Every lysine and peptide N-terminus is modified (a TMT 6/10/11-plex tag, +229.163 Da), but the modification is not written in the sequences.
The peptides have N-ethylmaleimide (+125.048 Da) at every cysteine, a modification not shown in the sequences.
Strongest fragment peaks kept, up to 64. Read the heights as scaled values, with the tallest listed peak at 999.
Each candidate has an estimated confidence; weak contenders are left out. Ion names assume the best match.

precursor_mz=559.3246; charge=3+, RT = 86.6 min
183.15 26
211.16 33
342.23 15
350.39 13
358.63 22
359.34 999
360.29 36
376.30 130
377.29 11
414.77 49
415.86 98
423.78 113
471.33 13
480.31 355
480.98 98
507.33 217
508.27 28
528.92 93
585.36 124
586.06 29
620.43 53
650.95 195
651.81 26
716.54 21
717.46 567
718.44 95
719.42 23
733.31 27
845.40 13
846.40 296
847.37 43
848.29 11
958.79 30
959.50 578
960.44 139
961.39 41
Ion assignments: y1 at 376.30 | y2 at 507.33 | y3 at 620.43 | y4 at 717.46 | y4^2 at 359.34 | y5^2 at 415.86 | b4 at 733.31 | b5 at 846.40 | b5^2 at 423.78 | b6 at 959.50 | b6^2 at 480.31 | b7^2 at 528.92 | b8^2 at 585.36 | b9^2 at 650.95 | b5-18^2 at 414.77 | y1 13C at 377.29 | y2 13C at 508.27 | y4 13C at 718.44 | b5 13C at 847.37 | b6 13C at 960.44
Interpretation: SSCTIIPLMK (almost certain, 99%)
Modifications: only the fixed ones | Elemental formula: C69[13C]8H132N14[15N]2O20S2 | Cleavages seen: 6 of 9 | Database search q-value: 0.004 | Measured neutral mass: 1674.952 Da | Order not fixed by the main ion series: S1-T4

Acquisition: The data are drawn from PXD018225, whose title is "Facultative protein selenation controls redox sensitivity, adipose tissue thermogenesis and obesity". The sample comes from Mus musculus. Peptides were generated by digestion with trypsin. Mass spectrometer: LTQ Orbitrap Velos. Fragmentation method: CID. Fragment m/z values are accurate only to about 0.5.